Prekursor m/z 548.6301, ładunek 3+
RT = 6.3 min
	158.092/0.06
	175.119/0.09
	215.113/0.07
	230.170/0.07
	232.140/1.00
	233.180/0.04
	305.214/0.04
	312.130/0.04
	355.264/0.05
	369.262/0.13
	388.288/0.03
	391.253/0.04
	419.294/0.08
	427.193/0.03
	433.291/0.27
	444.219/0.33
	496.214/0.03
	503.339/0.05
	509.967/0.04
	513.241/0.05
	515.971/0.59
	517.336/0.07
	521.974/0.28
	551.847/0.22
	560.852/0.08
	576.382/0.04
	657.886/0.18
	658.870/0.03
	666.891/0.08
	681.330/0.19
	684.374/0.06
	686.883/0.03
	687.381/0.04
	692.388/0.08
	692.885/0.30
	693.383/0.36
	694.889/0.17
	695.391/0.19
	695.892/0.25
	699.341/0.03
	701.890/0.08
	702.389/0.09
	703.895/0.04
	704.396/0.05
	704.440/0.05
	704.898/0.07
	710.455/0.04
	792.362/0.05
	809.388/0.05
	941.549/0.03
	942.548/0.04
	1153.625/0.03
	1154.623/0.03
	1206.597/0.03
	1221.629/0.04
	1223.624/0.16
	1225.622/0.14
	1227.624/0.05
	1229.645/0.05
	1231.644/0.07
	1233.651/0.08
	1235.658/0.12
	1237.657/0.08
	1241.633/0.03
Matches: {"(+304.21)-K(+304.21)QPAS(+79.97)PDGR": "very strong"}
Modifications: a TMTpro tag on the N-terminus, a TMTpro tag on K1 and phosphorylation on S5
Molecular formula: C55[13C]14H117N16[15N]4O23P
Theoretical neutral mass: 1642.8689 Da
Error: -0.3 ppm
Backbone bonds with an ion: 6 of 8
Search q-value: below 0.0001
Organism: Homo sapiens
Measured neutral mass: 1642.868 Da
Residues whose order the peaks leave open: P3-A4, P6-D7
What each peak is: 232.140 -> y2 | 515.971 -> precursor-H3PO4 3+ | 444.219 -> y4 | 433.291 -> b2 2+ | 551.847 -> b5-H3PO4 2+ | 681.330 -> y7-H3PO4 | 657.886 -> b7-H3PO4 2+ | 369.262 -> b1 2+ | 175.119 -> y1 | 517.336 -> b4 2+ | 215.113 -> y2-NH3 | 158.092 -> y1-NH3 | 513.241 -> y5-H3PO4 | 809.388 -> y8-H3PO4 | 305.214 -> whole tag | 427.193 -> y4-NH3

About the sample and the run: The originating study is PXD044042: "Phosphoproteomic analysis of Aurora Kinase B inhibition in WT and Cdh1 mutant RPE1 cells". The origin of the sample is Homo sapiens. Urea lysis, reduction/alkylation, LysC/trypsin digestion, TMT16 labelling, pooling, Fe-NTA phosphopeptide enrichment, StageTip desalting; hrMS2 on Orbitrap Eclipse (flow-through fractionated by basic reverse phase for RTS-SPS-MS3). Recorded for this sample: strain: RPE1; material: cells; tmt mix: wild type and Cdh1 mutant, barasertib and untreated. The enzyme used for digestion was trypsin. The fragmentation method was HCD, and the measurements were made on Orbitrap Eclipse.